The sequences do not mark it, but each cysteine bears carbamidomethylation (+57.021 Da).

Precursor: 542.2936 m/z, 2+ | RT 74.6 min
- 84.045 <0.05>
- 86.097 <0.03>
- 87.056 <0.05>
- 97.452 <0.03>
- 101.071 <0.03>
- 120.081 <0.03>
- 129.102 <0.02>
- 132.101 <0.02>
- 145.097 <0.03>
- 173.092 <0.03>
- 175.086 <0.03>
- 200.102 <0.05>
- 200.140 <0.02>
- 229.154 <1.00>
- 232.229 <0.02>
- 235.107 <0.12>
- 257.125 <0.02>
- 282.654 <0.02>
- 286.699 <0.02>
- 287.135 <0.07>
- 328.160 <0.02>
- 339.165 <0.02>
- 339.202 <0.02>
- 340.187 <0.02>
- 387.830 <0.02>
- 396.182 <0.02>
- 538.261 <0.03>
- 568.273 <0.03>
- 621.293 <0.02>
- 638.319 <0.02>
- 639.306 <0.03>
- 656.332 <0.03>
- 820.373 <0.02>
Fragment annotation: 229.154 (y2) | 287.135 (b3) | 200.102 (int(AQ)) | 84.045 (immonium Q-NH3) | 87.056 (immonium N) | 145.097 (a2) | 86.097 (immonium L/I) | 101.071 (immonium Q) | 568.273 (b7-NH3) | 639.306 (b8-NH3) | 656.332 (b8) | 173.092 (b2) | 257.125 (int(GAGA)) | 328.160 (int(GAAQ)) | 339.202 (y3-H2O) | 132.101 (y1) | 638.319 (b8-H2O) | 340.187 (y3-NH3)
Best hit: TANLGAGAAQPL, leaning, 80%
Precursor neutral mass: 1082.573 Da

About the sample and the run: Digestion protease: trypsin. Recorded on Q Exactive Plus.